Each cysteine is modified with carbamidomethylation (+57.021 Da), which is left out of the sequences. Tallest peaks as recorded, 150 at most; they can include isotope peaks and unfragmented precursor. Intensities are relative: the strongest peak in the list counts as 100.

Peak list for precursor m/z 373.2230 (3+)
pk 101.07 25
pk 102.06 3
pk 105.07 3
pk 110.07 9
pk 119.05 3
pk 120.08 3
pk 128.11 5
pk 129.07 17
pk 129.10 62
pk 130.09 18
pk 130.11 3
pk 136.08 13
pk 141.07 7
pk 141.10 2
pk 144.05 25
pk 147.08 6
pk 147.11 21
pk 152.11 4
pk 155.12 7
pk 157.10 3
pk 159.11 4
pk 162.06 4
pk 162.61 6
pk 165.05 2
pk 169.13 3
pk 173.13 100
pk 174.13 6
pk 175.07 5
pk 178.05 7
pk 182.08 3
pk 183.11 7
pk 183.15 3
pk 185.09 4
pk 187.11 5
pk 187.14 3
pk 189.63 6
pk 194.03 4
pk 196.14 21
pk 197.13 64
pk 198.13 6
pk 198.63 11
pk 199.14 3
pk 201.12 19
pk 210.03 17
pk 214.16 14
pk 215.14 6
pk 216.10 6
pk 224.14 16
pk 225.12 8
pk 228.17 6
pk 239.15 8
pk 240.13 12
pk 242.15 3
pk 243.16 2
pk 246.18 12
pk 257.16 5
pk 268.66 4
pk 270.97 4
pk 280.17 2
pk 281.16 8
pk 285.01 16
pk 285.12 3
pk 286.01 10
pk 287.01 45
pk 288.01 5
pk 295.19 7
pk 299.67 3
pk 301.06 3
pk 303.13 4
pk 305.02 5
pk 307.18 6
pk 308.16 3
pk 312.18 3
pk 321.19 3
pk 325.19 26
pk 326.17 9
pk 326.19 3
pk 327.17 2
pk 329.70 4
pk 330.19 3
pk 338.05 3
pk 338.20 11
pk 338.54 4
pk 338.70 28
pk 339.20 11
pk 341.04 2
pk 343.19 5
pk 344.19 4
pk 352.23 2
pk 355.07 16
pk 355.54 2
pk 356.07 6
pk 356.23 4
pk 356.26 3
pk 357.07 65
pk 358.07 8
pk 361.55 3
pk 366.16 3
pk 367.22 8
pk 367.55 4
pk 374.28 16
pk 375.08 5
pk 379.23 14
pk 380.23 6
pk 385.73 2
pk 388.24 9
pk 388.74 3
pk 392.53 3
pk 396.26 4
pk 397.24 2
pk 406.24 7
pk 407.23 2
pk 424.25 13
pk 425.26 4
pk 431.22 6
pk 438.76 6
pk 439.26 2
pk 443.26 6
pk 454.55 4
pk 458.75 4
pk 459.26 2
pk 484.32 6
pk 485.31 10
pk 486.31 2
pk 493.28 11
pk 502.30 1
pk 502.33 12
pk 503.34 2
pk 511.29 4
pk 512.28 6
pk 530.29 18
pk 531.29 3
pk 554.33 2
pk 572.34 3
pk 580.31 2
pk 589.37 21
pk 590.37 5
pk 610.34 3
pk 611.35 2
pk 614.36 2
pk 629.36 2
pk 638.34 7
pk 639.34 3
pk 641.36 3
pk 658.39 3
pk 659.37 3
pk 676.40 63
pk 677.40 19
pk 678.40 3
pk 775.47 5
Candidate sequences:
  QLTVSSQKVK	high
Modified residues: none
Molecular formula: C48H88N14O16
Monoisotopic mass: 1116.6503 Da
Error: -2.8 ppm
Bonds covered: 7 of 9
Cleavage: one end was not made by the enzyme
Residues whose order the peaks leave open: Q1-L2, Q7-K8
Fragment annotation:
101.07,a1
129.10,y1-H2O
130.09,y1-NH3
130.11,y1-H2O iso1
147.11,y1
214.16,a2
224.14,b2-H2O
225.12,b2-NH3
228.17,y2-H2O
242.15,b2
243.16,y4-NH3++
246.18,y2
285.12,int SSQ-H2O
295.19,y5++
303.13,int SSQ
325.19,b3-H2O
326.17,b3-NH3
326.19,b3-H2O iso1
329.70,y6-H2O++
330.19,y6-NH3++
338.70,y6++
339.20,y6++ iso1
344.19,int SQK
356.23,int QKV
356.26,y3-H2O
367.22,parent-H2O+++
367.55,parent-H2O+++ iso1
379.23,y7-H2O++
388.24,y7++
388.74,y7++ iso1
424.25,b4-H2O
425.26,b4-H2O iso1
431.22,int SSQK
438.76,y8++
439.26,y8++ iso1
443.26,int SQKV
484.32,y4-H2O
485.31,y4-NH3
486.31,y4-NH3 iso1
502.33,y4
503.34,y4 iso1
511.29,b5-H2O
572.34,y5-NH3
589.37,y5
590.37,y5 iso1
658.39,y6-H2O
659.37,y6-NH3
676.40,y6
677.40,y6 iso1
678.40,y6 iso2
775.47,y7

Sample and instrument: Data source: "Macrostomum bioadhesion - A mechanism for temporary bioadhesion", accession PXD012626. Organism: Macrostomum lignano. Conditions of this sample: strain: DV1; material: adhesive footprints. Proteolysis: chymotrypsin. Precursors were fragmented using HCD; instrument: Q Exactive.